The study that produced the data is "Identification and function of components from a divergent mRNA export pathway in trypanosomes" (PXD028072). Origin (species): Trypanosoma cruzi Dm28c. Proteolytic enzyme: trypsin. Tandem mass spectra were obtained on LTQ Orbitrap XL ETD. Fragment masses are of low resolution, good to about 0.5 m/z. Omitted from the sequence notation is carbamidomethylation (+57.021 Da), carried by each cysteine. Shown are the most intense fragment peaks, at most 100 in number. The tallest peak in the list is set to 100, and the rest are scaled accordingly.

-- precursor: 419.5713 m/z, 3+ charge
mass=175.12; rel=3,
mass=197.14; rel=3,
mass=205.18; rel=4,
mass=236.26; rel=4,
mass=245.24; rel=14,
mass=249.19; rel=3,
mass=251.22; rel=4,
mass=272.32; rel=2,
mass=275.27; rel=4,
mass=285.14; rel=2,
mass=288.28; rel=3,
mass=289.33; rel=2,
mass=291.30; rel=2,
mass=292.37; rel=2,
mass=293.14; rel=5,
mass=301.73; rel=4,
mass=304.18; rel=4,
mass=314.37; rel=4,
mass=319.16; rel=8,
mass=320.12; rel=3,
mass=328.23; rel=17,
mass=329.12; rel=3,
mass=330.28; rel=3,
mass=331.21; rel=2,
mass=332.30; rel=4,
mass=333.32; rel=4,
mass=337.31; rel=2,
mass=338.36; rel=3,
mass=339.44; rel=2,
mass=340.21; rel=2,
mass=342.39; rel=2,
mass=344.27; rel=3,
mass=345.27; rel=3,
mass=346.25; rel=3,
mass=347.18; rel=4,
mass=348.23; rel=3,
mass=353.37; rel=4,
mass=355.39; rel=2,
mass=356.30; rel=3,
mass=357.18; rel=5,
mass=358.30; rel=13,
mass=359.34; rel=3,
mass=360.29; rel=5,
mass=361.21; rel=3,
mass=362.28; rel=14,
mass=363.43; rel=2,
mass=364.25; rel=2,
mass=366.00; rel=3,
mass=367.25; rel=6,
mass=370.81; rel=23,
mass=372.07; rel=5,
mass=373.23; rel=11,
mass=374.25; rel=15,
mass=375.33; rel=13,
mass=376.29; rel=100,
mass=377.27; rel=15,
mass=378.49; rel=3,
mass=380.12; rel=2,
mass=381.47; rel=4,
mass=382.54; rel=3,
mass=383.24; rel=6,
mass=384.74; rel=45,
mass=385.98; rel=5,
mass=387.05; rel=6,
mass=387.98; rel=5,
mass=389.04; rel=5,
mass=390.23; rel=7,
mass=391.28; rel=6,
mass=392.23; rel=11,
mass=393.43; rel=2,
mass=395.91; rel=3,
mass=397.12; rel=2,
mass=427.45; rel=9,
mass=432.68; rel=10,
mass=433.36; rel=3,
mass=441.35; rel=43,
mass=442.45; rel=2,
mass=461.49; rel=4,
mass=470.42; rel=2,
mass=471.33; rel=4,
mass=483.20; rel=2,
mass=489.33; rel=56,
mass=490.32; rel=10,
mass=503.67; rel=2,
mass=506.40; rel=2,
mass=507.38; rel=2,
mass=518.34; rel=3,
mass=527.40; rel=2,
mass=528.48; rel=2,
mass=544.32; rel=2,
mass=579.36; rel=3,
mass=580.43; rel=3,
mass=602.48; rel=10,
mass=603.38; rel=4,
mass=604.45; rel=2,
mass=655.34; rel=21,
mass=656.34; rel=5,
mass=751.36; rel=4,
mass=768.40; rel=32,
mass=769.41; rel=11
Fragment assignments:
ion	m/z
y5++	245.24
b2	251.22
b5++	328.23
y4-H2O	358.30
y4-H2O isotope	359.34
y4	376.29
y4 isotope	377.27
b6++	384.74
b7++	441.35
y5	489.33
y5 isotope	490.32
y6	602.48
y6 isotope	603.38
b5	655.34
b5 isotope	656.34
b6	768.40
b6 isotope	769.41
Best hit: LHFEQLIGTAK, probability 0.99
Mods: none | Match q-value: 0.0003 | From protein: Regulatory subunit of protein kinase a-like protein (TCDM_02777, V5DLV2) | Protein positions: 498-508 | Organism: Trypanosoma cruzi | Stretches of unproven order: L1-H2, F3-Q5, G8-K11